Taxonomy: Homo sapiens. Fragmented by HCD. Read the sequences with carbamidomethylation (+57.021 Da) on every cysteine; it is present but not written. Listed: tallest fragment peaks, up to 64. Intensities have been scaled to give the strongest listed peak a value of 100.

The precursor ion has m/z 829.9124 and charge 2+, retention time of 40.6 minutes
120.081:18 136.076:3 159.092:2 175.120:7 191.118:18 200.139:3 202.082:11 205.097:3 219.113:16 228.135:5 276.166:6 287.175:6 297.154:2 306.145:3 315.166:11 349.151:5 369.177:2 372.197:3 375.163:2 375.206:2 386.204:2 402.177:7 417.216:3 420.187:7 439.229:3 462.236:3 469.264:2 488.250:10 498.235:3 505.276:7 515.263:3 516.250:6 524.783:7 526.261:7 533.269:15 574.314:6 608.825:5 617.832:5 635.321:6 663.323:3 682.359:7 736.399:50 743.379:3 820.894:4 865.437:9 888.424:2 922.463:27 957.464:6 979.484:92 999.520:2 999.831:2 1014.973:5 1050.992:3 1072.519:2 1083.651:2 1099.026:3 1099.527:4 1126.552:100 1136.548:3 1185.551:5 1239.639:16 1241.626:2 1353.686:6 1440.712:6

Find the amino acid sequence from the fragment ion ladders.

Converting the precursor at m/z 829.9124 (2+) to neutral mass gives 1657.810 Da.

y series (read from the C-terminus; start 19.018, water plus a proton):
y1 175.120: +156.102 = R
y2 276.166: +101.046 = T
y3 439.229: +163.063 = Y
y4 526.261: +87.032 = S
y6 736.399: +210.138 = a gap that could be L/I + P
y7 865.437: +129.038 = E
y8 922.463: +57.026 = G
y9 979.484: +57.021 = G
y10 1126.552: +147.068 = F
y11 1239.639: +113.087 = L/I
y12 1353.686: +114.047 = N
y13 1440.712: +87.026 = S
Beyond the last y ion, up to the whole peptide (MH+): 218.11 = a gap that could be A + F

b series (read from the N-terminus; start 1.007, a proton):
b2 219.113: +218.106 = a gap that could be A + F
b3 306.145: +87.032 = S
b4 420.187: +114.042 = N
b5 533.269: +113.082 = L/I

Together the steps give [gap 218.106]SNLFGGE[gap 210.138]SYTR, with each open stretch written as its mass. L = Leu or Ile.

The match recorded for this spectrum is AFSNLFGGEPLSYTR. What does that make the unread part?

AF weighs 218.106, for the gap of 218.106.
PL weighs 210.137, for the gap of 210.138.
Total: 1657.810 Da calculated, 1657.810 Da from the precursor.

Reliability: firm
Interpreted peaks: 1126.552: y10 | 979.484: y9 | 736.399: y6 | 922.463: y8 | 191.118: a2 | 120.081: immonium F | 1239.639: y11 | 219.113: b2 | 533.269: b5 | 315.166: internal SNL | 202.082: internal SN | 865.437: y7 | 402.177: b4-H2O | 505.276: a5 | 526.261: y4 | 175.120: y1 | 420.187: b4 | 1440.712: y13 | 516.250: b5-NH3 | 276.166: y2 | 1353.686: y12 | 228.135: internal NL | 349.151: internal FSN | 205.097: internal FG | 306.145: b3 | 439.229: y3 | 462.236: internal FSNL | 136.076: immonium Y | 515.263: b5-H2O | 200.139: internal NL-CO | 297.154: internal SNL-H2O